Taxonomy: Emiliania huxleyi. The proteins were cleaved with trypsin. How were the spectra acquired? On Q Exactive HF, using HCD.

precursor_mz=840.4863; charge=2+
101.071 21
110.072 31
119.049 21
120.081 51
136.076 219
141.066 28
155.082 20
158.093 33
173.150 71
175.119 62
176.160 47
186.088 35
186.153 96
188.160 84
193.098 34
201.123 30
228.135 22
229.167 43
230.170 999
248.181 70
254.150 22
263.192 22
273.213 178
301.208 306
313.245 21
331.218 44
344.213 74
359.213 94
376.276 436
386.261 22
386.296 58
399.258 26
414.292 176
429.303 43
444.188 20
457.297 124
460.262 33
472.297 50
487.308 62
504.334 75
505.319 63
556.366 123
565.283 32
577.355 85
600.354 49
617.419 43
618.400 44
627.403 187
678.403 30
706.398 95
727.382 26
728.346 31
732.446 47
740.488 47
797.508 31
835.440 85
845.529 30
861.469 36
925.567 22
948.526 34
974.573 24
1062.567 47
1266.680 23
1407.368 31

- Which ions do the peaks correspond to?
  y1 (376.28); y2 (505.32); y3 (618.40); y4 (732.45); y5 (845.53); y6 (974.57); y8 (1266.68); b1 (301.21); b2 (414.29); b3 (577.36); b4 (706.40); b5 (835.44); b6 (948.53); b7 (1062.57); y2-18 (487.31); a1 (273.21); a2 (386.30); a4 (678.40); immonium Y (136.08); whole tag (230.17)

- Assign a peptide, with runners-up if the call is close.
  * (tmt)-ALYEELNLEK(tmt) (prob. 99%)

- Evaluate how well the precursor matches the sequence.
  The expected m/z is 840.4846, making the error +2.0 ppm.

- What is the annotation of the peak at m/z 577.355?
  The signal at m/z 577.355 corresponds to b3, namely the first 3 residues (ALY), charge 1+.